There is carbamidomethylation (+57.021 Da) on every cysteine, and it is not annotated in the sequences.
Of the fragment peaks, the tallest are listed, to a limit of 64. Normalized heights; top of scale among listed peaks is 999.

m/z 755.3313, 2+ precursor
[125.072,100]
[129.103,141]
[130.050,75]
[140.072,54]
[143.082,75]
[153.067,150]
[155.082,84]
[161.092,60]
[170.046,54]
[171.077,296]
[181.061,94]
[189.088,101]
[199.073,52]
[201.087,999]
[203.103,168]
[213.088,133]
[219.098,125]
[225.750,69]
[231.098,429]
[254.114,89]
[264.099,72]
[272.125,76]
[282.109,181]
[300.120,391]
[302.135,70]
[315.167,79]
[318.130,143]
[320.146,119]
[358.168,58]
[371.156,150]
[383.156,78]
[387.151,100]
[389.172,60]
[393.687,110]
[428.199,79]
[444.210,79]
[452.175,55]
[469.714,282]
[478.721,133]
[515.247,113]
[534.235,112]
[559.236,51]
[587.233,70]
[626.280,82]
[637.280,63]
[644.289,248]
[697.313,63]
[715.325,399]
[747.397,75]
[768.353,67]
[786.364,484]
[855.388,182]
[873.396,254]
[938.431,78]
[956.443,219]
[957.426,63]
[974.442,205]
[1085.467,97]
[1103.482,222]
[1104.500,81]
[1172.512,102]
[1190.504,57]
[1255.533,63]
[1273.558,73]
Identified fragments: y2-H2O = 201.087, b8 = 786.364, int TE = 231.098, b7 = 715.325, int STE-H2O = 300.120, int ST-H2O = 171.077, b9 = 873.396, b6 = 644.289, b11 = 1103.482, b10-H2O = 956.443, b10 = 974.442, b9-H2O = 855.388, int TE-CO = 203.103, int STE = 318.130, b10-H2O++ = 478.721, int TE-H2O = 213.088, y2 = 219.098, y3 = 320.146, b5 = 515.247, b8++ = 393.687, b12-H2O = 1172.512, int ST = 189.088, int ADEA = 387.151, b11-H2O = 1085.467, int AEA-H2O = 254.114, b6-H2O = 626.280, b9-H2O++ = 428.199, b4 = 444.210, b3 = 315.167, int AEA = 272.125, int AA = 143.082, b13-H2O = 1273.558, y3-H2O = 302.135, b8-H2O = 768.353, b7-H2O = 697.313, b10-NH3 = 957.426, y4-H2O = 389.172, int ST-CO = 161.092, b7++ = 358.168
Ranked matches:
1. KADEAEAASTESTEA (0.99)
Calculated monoisotopic mass: 1508.6478 Da | Matched intensity: 74% | Cleavages seen: 11 of 14 | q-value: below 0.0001 | Neutral mass: 1508.648 Da | Stretches of unproven order: K1-D3, E14-A15

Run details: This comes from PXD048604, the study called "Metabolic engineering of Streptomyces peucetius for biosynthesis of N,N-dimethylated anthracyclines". The sample material stems from Streptomyces peucetius subsp. caesius. The digesting enzyme was trypsin. These are HCD spectra acquired on Q Exactive HF.